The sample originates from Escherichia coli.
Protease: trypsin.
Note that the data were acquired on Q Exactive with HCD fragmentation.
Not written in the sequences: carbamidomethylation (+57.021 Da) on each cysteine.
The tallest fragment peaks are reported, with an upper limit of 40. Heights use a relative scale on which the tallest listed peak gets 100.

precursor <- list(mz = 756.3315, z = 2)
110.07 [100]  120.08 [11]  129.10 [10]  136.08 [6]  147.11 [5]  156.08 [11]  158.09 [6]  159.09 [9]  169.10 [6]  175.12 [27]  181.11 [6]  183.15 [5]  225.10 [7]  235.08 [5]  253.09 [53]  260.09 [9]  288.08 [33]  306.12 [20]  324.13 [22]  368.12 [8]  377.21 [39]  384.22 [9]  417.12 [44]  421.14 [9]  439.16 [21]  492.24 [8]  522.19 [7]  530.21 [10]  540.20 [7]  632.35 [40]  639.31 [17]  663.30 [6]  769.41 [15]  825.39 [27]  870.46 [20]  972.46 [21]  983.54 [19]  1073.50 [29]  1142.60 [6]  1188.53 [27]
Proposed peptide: ADHDTFWFDTTR
Assignment confidence: 99%
PTMs: none
Monoisotopic mass: 1510.6477 Da
Error: +0.5 ppm
Share of listed intensity explained: 65%
Backbone bonds with an ion: 9 of 11
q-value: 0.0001
Protein: Phenylalanine--tRNA ligase alpha subunit (pheS, P08312)
Protein positions: 153-164
Species: Escherichia coli
Neutral mass: 1510.648 Da
Order not shown by the fragments: A1-D2
Fragment annotation: Imm-H 110.07, internal-DH 253.09, y3 377.21, y8 1073.50, y6 825.39, y1 175.12, y9 1188.53, b3 324.13, b4 439.16, y7 972.46, b3-H2O 306.12, y5 639.31, Imm-F 120.08, b4-H2O 421.14, Imm-W 159.09, internal-DHD 368.12, y4 492.24, internal-DH-CO 225.10, b5 540.20, b5-H2O 522.19, y1-NH3 158.09, y10^2 663.30